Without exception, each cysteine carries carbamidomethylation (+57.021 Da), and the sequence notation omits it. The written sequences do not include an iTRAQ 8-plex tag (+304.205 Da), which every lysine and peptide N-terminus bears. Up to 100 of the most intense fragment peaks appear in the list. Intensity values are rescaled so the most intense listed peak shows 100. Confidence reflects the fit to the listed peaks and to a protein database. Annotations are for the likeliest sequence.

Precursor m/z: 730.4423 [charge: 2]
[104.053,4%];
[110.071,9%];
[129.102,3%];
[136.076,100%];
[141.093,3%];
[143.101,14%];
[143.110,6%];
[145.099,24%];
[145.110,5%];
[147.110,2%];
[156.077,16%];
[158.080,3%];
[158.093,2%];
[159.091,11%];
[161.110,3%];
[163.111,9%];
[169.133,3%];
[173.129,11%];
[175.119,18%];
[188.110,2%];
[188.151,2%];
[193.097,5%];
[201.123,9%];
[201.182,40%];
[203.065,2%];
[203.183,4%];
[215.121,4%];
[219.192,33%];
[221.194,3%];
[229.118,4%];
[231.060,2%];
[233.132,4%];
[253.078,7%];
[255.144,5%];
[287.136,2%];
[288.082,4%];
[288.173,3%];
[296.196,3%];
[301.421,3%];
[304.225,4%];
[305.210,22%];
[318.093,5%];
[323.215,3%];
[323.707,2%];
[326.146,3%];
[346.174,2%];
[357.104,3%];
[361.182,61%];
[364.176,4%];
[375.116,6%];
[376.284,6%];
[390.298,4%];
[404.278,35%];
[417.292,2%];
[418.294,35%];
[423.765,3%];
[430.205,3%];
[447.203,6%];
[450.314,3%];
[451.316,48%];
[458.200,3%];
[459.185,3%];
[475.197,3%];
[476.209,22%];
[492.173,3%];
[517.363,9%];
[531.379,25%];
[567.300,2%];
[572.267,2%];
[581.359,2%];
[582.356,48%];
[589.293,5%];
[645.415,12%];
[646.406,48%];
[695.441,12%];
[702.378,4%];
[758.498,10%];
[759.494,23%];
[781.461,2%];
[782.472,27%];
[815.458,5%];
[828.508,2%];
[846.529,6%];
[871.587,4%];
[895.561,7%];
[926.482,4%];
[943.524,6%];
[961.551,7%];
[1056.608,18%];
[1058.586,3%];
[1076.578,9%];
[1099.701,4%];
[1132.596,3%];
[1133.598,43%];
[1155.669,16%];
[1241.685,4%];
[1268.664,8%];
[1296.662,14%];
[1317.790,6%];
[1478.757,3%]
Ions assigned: y1-NH3 at 158.09; y1 at 175.12; y2-NH3 at 287.14; cleaved tag at 305.21; y3 at 361.18; a1 at 376.28; b1 at 404.28; y4-H2O at 458.20; y4-NH3 at 459.19; y4 at 476.21; b2 at 517.36; y5-NH3 at 572.27; y5 at 589.29; b3 at 645.42; y6 at 702.38; b4 at 758.50; y7 at 815.46; b5 at 871.59; y8-NH3 at 926.48; y8 at 943.52; y9 at 1056.61; b7 at 1099.70
Rank 1: VIQLILN[+0.9840]GER (confidence 99%)
PTMs: deamidation on N7
Formula: C58[13C]7H114N17[15N]O19
Calculated monoisotopic mass: 1458.8713 Da
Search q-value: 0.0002
Neutral mass: 1458.870 Da

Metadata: The sample was prepared from Penaeus vannamei. Conditions of this sample: material: hepatopancreas; treatment: white spot syndrome virus infection; time: 12 h post infection. Cleaved with trypsin. Mass spectrometer used: Q Exactive HF.